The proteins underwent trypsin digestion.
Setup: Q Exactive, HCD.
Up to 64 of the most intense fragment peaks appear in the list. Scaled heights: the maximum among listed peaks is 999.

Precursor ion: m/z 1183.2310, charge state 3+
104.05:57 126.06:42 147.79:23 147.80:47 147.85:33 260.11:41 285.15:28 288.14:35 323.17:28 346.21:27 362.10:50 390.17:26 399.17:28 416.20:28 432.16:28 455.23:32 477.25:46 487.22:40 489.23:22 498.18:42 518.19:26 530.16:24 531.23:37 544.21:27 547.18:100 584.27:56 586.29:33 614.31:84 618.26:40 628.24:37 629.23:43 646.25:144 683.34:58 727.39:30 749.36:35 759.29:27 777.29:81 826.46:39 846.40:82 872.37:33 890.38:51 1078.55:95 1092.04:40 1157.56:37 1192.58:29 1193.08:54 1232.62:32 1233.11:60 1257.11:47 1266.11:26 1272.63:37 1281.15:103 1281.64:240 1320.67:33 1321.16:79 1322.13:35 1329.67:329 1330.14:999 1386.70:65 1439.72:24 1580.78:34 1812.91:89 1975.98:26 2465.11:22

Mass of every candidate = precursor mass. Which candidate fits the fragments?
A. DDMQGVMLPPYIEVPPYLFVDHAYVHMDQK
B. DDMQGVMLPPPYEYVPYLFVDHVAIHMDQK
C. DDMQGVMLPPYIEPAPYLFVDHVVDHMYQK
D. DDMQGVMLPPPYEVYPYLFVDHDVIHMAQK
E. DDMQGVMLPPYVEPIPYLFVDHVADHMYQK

Answer: D
Matching the b and y ions to the spectrum gives 8 for A, 11 for B, 8 for C, 17 for D and 9 for E.

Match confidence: confident, 99%
Peak identities: y22(2+) = 1329.67 | b6 = 646.25 | y21(2+) = 1281.15 | b5 = 547.18 | y9 = 1078.55 | y15 = 1812.91 | y5 = 614.31 | b7 = 777.29 | y22-17(2+) = 1321.16 | y20(2+) 13C = 1233.11 | int(PPPYEV) = 683.34 | M immonium = 104.05 | int(PPPYE) = 584.27 | b8 = 890.38 | b3 = 362.10 | y4 = 477.25 | b6-17 = 629.23 | a6 = 618.26 | int(PPYE) = 487.22 | y7 = 826.46 | b6-18 = 628.24 | y21-17(2+) = 1272.63 | int(GVM) = 288.14 | int(PPYEV) = 586.29 | b8-18 = 872.37 | y22-18(2+) = 1320.67 | int(PPPY) = 455.23 | y20(2+) = 1232.62 | y6 = 727.39 | int(MQGV) = 416.20 | int(QGV) = 285.15 | int(DMQG) = 432.16 | y3 = 346.21 | int(PYE) = 390.17 | y16 = 1975.98 | y12 = 1439.72 | b5-17 = 530.16 | int(PYEV) = 489.23